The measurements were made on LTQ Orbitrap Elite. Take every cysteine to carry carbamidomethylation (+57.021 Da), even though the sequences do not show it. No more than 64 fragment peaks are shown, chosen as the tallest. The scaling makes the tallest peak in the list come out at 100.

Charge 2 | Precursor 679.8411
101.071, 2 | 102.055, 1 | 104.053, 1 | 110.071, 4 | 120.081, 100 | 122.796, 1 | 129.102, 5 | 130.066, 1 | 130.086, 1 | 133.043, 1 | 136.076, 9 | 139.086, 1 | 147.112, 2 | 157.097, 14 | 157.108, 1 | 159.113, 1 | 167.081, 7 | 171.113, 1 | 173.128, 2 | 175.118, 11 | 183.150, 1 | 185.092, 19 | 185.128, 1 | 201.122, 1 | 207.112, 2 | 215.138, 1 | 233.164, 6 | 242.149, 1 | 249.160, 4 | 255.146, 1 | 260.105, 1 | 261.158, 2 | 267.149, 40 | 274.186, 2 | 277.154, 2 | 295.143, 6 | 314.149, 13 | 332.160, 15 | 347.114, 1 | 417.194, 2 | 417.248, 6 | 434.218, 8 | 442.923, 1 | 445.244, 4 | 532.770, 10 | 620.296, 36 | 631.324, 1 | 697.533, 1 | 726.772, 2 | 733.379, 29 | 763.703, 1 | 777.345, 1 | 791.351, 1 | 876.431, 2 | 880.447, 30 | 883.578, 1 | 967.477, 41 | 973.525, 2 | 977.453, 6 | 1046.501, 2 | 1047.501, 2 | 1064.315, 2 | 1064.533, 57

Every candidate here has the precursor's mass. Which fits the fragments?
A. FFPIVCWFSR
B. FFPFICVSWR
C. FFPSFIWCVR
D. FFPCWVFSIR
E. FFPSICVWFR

Option C, FFPSFIWCVR. Count the b and y ions that match: 5 for A, 5 for B, 10 for C, 5 for D and 6 for E.

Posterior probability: 0.99
Fragment ions:
imm(F) 120.081
imm(C(cam)) 133.043
PS-CO internal 157.097
y1-H2O 157.108
PS-H2O internal 167.081
y1 175.118
PS internal 185.092
FI-CO internal 233.164
CV internal 260.105
FI internal 261.158
a2 267.149
y2 274.186
b2 295.143
FPS-H2O internal 314.149
FPS internal 332.160
WC internal 347.114
y3-NH3 417.194
y3 434.218
PSFI internal 445.244
y8++ 532.770
y4 620.296
PSFIW internal 631.324
y5 733.379
PSFIWC internal 791.351
y6 880.447
y7 967.477
y8-NH3 1047.501
y8 1064.533